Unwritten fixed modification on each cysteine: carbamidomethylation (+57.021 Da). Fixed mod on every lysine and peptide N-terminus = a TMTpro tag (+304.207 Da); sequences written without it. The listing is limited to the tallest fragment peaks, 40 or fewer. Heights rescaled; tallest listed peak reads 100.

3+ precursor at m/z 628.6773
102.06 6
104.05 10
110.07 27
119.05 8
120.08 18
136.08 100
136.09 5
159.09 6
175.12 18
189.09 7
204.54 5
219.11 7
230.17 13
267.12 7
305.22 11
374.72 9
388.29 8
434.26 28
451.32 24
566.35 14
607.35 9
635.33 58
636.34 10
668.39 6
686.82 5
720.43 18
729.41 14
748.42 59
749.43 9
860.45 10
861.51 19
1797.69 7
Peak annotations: 136.08 (immonium Y); 748.42 (b4); 635.33 (b3); 451.32 (y1); 861.51 (b5); 729.41 (y3); 566.35 (y2); 305.22 (cleaved tag); 104.05 (immonium M); 860.45 (y4); 102.06 (immonium E)
Possible sequences:
1. SENLIYMYDK | 0.99
Theoretical neutral mass: 1882.9996 Da; Mass error: +5.6 ppm; Share of listed intensity explained: 59%; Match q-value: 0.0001; Protein match: Transforming growth factor-beta receptor-associated protein 1 (Tgfbrap1, Q3UR70); Residues whose order the peaks leave open: S1-N3

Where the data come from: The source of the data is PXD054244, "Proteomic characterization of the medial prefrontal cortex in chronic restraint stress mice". Taxon: Mus musculus. Sample details: material: medial prefrontal cortex. Protein cleavage by trypsin. Recorded on Orbitrap Fusion Lumos.